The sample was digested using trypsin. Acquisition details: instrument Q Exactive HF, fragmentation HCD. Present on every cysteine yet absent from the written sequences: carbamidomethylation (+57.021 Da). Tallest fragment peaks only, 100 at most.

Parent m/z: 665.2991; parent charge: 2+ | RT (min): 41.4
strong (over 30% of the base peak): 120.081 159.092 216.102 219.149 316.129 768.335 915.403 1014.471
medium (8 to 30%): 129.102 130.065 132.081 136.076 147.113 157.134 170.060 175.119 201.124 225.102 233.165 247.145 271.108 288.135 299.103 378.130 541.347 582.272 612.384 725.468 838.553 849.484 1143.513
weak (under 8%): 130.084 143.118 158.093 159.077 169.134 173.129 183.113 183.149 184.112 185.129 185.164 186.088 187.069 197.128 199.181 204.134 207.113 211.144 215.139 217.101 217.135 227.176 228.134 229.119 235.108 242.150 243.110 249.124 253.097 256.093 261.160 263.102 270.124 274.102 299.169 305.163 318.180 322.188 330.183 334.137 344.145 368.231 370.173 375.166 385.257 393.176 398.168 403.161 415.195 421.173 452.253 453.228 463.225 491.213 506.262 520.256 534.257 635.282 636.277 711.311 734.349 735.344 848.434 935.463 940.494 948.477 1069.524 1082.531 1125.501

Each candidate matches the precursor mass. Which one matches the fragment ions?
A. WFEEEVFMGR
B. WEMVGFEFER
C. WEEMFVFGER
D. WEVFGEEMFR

D fits best. The number of matched b and y ions is 3 for A, 4 for B, 4 for C and 11 for D.

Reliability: 0.99
Interpreted peaks:
ion	m/z
imm F	120.081
y7	915.403
y8	1014.471
imm W	159.092
b2	316.129
y6	768.335
int VF-CO	219.149
y1	175.119
a2	288.135
y9	1143.513
int VF	247.145
y4	582.272
int EV-CO	201.124
y3	453.228
y9-H2O	1125.501
int EV	229.119
y1-NH3	158.093
b3	415.195
y5	711.311
y2-NH3	305.163
int FGE	334.137
y2	322.188